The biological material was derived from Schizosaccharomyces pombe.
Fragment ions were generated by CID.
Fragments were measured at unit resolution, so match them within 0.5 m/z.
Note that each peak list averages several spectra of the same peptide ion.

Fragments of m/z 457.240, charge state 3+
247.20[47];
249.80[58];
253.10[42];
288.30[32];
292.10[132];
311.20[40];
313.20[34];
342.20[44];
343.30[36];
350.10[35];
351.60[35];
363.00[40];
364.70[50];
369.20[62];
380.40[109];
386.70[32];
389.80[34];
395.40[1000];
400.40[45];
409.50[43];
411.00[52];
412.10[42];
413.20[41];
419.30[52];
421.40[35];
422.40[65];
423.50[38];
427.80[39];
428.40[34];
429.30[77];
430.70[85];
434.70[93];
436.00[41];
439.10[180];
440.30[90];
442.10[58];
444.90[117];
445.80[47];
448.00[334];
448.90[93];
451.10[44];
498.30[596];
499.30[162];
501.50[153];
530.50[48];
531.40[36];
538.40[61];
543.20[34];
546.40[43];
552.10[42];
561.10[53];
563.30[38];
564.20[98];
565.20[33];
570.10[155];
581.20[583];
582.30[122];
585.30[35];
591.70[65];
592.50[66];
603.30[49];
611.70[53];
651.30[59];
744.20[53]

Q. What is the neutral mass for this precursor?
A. From (m/z − 1.00728) × 3 we get 1368.698 Da.

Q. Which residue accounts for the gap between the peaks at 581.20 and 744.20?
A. Taking the difference yields 163.00, in agreement with tyrosine (Y), residue mass 163.06.

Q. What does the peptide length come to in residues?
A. A total of 11 residues.

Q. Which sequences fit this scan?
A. C[+57.0215]AHPDYKPLLR, probability 0.98

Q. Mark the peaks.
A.
288.30 → y2
369.20 → b3
380.40 → y9^3
395.40 → y6^2
498.30 → y4
499.30 → y4 13C
501.50 → y8^2
570.10 → y9^2
581.20 → b5
582.30 → b5 13C
744.20 → b6

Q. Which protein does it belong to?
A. Acetyl-CoA hydrolase (ach1, Q9UUJ9), residues 468 to 478.